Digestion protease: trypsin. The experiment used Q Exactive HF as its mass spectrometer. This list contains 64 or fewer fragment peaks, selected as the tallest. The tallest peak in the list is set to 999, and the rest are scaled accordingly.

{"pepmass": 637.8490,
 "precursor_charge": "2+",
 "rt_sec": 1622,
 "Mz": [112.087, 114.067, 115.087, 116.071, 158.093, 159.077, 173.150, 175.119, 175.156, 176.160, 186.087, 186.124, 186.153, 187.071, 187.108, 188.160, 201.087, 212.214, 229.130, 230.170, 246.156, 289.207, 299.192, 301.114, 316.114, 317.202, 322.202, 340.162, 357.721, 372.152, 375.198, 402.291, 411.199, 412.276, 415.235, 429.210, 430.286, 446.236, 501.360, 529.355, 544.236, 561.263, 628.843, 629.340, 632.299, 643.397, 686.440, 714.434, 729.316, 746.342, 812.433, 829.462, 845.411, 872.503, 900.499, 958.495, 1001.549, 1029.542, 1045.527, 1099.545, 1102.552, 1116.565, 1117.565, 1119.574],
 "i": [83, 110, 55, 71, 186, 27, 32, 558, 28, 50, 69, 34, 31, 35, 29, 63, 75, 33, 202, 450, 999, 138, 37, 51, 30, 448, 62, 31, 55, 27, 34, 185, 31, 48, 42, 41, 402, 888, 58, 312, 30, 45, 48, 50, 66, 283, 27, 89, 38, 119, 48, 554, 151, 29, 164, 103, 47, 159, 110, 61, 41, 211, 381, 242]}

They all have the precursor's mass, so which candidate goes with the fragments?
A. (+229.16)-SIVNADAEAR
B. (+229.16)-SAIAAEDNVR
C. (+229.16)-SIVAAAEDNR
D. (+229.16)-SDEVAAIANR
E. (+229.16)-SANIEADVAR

A, namely (+229.16)-SIVNADAEAR.

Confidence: confident
Identified fragments: 112.087 (imm(R-NH3)); 158.093 (y1-NH3); 159.077 (internal AD-CO); 175.119 (y1); 186.087 (internal NA); 187.071 (internal AD); 201.087 (internal AE); 229.130 (y2-NH3); 230.170 (intact tag); 246.156 (y2); 289.207 (a1); 301.114 (internal NAD); 316.114 (internal DAE); 317.202 (b1); 372.152 (internal NADA); 375.198 (y3); 402.291 (a2); 412.276 (b2-H2O); 429.210 (y4-NH3); 430.286 (b2); 446.236 (y4); 501.360 (a3); 529.355 (b3); 544.236 (y5-NH3); 561.263 (y5); 628.843 (prec-H2O 2+); 629.340 (prec-NH3 2+); 632.299 (y6); 643.397 (b4); 686.440 (a5); 714.434 (b5); 729.316 (y7-NH3); 746.342 (y7); 812.433 (b6-NH3); 829.462 (b6); 845.411 (y8); 872.503 (a7); 900.499 (b7); 958.495 (y9); 1001.549 (a8); 1029.542 (b8)